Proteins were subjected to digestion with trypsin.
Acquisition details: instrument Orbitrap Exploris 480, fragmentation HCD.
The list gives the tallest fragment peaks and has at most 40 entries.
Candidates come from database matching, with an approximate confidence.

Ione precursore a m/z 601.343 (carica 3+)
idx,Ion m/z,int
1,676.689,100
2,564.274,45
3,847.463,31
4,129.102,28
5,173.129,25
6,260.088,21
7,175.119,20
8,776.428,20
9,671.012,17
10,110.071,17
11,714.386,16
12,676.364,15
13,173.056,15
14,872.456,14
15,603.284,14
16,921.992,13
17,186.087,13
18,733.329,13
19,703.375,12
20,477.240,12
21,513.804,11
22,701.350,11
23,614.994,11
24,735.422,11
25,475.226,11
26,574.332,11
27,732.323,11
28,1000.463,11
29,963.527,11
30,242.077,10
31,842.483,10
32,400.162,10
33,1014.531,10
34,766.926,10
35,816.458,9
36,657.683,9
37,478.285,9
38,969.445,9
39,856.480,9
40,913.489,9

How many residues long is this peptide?
Peptide length = 17 residues.

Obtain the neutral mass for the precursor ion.
Computed: 1801.007 Da. Method: (m/z − 1.00728) × 3.

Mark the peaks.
{"175.119": "y1", "477.240": "y4", "564.274": "y5", "776.428": "y7", "847.463": "y8", "766.926": "y14^2+", "816.458": "y15^2+", "714.386": "b7", "842.483": "b8", "478.285": "b9^2+", "513.804": "b10^2+"}

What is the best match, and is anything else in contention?
* LGVSKNDKIAVISSTNR | 99%

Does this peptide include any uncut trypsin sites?
Yes: after K5 and K8 (2 in all).

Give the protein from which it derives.
Long-chain-fatty-acid--CoA ligase (Celly_2547, F0RIM0, Cellulophaga lytica), residues 54 to 70.